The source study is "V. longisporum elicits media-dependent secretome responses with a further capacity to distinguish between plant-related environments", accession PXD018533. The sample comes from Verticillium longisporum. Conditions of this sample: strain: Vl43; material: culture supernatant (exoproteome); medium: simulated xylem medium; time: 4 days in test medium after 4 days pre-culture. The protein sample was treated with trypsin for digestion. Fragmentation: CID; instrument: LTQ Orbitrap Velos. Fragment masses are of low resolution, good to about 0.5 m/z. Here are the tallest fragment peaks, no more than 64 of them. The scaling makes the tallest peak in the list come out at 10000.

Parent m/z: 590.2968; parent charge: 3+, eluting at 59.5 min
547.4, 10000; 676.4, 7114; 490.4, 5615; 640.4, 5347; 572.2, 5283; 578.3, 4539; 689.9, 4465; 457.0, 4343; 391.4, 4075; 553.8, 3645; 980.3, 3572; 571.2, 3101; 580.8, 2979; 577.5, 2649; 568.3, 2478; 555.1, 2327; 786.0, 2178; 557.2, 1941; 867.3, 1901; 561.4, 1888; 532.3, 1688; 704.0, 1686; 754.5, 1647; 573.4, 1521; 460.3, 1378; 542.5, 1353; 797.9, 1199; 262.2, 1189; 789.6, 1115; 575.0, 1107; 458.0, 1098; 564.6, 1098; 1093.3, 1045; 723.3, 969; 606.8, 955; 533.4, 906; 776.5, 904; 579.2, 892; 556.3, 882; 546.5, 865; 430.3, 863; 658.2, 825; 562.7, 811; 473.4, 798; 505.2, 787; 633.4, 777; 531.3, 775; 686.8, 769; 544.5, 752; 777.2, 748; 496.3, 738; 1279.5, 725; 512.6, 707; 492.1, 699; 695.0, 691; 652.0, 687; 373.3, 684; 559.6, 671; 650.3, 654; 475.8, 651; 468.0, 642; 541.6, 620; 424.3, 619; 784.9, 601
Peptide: VVDTAAFM(+31.99)LIDAVESR (fairly high)
Molecular formula: C76H125N19O27S
Monoisotopic mass: 1767.8713 Da
Matched intensity: 46%
Precursor neutral mass: 1767.869 Da
Stretches of unproven order: D3-A6, F7-M8
Ion assignments: {"262.2": "y2", "373.3": "y3-H2O", "391.4": "y3", "490.4": "y4", "547.4": "b10 2+", "557.2": "b6", "561.4": "y5", "606.8": "y10 2+", "633.4": "y11-H2O 2+", "640.4": "b12 2+", "676.4": "y6", "689.9": "b13 2+", "754.5": "b14 2+", "786.0": "y14 2+", "797.9": "b15 2+", "867.3": "b8", "980.3": "b9", "1279.5": "b12"}